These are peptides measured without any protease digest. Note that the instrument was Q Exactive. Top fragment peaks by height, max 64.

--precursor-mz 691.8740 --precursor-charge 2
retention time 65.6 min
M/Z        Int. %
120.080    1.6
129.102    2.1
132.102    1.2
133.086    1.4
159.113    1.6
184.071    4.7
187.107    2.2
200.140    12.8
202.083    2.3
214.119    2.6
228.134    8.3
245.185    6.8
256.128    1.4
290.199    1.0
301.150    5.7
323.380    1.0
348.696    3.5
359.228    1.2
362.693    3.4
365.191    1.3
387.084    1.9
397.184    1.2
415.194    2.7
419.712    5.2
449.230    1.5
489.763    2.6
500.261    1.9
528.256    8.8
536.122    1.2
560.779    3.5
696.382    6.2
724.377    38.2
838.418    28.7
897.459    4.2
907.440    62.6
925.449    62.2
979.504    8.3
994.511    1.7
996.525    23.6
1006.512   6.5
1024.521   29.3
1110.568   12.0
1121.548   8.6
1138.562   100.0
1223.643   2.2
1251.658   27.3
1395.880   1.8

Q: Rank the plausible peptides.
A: (pyro)-QPRYPVNSVNIL (99%)

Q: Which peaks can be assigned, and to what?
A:
1138.562: b10
907.440: b8-H2O
925.449: b8
724.377: b6
1024.521: b9
838.418: b7
1251.658: b11
996.525: a9
200.140: NI-CO internal
1110.568: a10
528.256: b4
228.134: NI internal
245.185: y2
1006.512: b9-H2O
696.382: a6
301.150: VNS internal
419.712: b7++
184.071: NS-H2O internal
897.459: a8
560.779: b10-H2O++
362.693: b6++
415.194: NSVN internal
214.119: VN internal
202.083: NS internal
187.107: SV internal
1223.643: a11
500.261: a4
159.113: SV-CO internal
365.191: b3
359.228: y3
132.102: y1

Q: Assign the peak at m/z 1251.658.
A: The signal at m/z 1251.658 is annotated b11: the first 11 residues (QPRYPVNSVNI), charge 1+.